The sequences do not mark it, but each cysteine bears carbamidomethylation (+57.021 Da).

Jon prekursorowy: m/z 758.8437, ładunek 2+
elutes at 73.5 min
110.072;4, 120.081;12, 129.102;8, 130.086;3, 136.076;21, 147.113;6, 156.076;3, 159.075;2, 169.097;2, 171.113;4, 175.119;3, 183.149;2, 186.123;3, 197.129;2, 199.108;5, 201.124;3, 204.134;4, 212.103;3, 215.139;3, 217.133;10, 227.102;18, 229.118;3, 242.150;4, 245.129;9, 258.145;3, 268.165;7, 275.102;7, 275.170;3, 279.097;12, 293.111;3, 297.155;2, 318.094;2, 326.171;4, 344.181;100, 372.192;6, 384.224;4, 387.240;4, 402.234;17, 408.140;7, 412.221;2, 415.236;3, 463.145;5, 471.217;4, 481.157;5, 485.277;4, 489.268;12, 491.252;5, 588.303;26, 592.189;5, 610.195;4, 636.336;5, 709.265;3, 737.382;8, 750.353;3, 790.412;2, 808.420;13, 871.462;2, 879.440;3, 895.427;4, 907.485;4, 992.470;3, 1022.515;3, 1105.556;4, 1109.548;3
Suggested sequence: [+42.0106]-SYDSDVATFSPTGK
Estimated confidence: 0.99
Mods: acetylation on the N-terminus
Molecular formula: C66H97N15O26
Monoisotopic mass: 1515.6729 Da
Precursor error: -0.0 ppm
Matched intensity: 36%
Bond coverage: 11 of 13
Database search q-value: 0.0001
Protein match: 20S proteasome alpha subunit 6 (GL50803_007962, A8BG76)
Location: 2-15
Protein's organism: Giardia intestinalis
Neutral mass: 1515.673 Da
Residues the ladder does not order: S1-Y2, P11-T12
Peak labels:
m/z 120.08: F immonium
m/z 129.10: y1-H2O
m/z 130.09: y1-NH3
m/z 136.08: Y immonium
m/z 147.11: y1
m/z 186.12: y2-H2O
m/z 204.13: y2
m/z 275.10: b2-H2O
m/z 293.11: b2
m/z 318.09: internal-DSD
m/z 384.22: y4-H2O
m/z 402.23: y4
m/z 408.14: b3
m/z 481.16: internal-YDSD
m/z 489.27: y5
m/z 592.19: b5-H2O
m/z 610.20: b5
m/z 636.34: y6
m/z 709.27: b6
m/z 737.38: y7
m/z 790.41: y8-H2O
m/z 808.42: y8
m/z 907.49: y9
m/z 1022.52: y10
m/z 1109.55: y11

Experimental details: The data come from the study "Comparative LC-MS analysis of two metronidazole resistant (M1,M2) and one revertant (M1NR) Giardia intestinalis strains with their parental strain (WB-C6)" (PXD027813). Organism(s): Giardia lamblia ATCC 50803. Proteomic comparison of two UV-mutagenesis-derived, in vitro selected metronidazole-resistant Giardia intestinalis lines (M1, M2) and a spontaneous sensitive revertant (M1NR) with their parental line WB-C6, to find changes underlying metronidazole resistance. Four replicates per line were grown without metronidazole; M1 was also grown with 20 µM metronidazole. The sample: material: trophozoite cells; medium: TYI-S-33; strain: WB-C6; genotype: parental, metronidazole sensitive. Digestion was done with trypsin. Instrument: Q Exactive Plus (fragmentation by HCD).